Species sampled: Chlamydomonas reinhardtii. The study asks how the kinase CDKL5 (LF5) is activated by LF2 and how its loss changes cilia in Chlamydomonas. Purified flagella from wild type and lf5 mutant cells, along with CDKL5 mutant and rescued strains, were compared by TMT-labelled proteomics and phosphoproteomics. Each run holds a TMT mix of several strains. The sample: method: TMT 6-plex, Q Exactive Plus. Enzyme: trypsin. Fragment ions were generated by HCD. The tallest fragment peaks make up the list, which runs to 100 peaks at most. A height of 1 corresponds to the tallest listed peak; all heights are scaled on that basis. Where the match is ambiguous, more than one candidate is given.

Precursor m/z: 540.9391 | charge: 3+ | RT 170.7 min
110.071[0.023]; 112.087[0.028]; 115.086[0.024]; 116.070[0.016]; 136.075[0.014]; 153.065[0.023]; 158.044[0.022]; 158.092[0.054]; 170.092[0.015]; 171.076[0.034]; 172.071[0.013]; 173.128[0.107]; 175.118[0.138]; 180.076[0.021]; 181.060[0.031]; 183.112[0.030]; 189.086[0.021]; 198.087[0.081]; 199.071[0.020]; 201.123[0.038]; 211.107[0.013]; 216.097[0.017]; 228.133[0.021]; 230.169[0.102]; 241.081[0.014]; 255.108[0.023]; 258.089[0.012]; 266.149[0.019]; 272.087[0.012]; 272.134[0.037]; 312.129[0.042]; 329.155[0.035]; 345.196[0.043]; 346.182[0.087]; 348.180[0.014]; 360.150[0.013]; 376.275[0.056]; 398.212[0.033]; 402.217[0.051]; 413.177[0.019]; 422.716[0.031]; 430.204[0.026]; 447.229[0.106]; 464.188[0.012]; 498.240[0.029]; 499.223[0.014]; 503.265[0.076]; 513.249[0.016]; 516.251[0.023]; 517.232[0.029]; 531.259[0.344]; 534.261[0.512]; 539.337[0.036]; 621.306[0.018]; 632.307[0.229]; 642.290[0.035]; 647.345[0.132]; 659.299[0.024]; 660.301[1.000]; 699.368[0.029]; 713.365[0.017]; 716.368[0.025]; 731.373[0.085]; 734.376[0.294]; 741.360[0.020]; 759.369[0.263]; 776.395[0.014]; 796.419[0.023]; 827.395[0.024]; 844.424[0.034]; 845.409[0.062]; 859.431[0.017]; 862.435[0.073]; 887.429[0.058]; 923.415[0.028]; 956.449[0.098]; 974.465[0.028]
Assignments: y1 175.118, y3 346.182, y4 447.229, y5 534.261, y6 647.345, y7 734.376, y8 862.435, b1 345.196, b2 402.217, b3 531.259, b4 660.301, b5 759.369, b6 887.429, b7 974.465, y1-NH3 158.092, y2-NH3 272.134, y3-NH3 329.155, y4-NH3 430.204, y5-H2O 516.251, y5-NH3 517.232, y7-H2O 716.368, y8-H2O 844.424, y8-NH3 845.409, y8-H2O 2+ 422.716, b3-H2O 513.249, b4-H2O 642.290, b5-H2O 741.360, b7-H2O 956.449, a3 503.265, a4 632.307, a5 731.373, a6 859.431, int(ST-H2O) 171.076, int(GN) 172.071, int(SI-CO) 173.128, int(SI-H2O) 183.112, int(ST) 189.086, int(QS-H2O) 198.087, int(SI) 201.123, int(QS) 216.097, int(VQ) 228.133, int(STGN) 360.150, immonium R-NH3 112.087, cleaved tag 230.169
Best match: [TMT6plex]-DGEEVQSISTGNR, probability 0.99
Mods: a TMT 6/10/11-plex tag on the N-terminus | Chemical formula: C62[13C]4H110N19[15N]O27 | Monoisotopic mass: 1619.7954 Da | Mass error: +0.1 ppm | Explained intensity: 86% | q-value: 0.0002 | Taxon: Chlamydomonas reinhardtii | Measured neutral mass: 1619.795 Da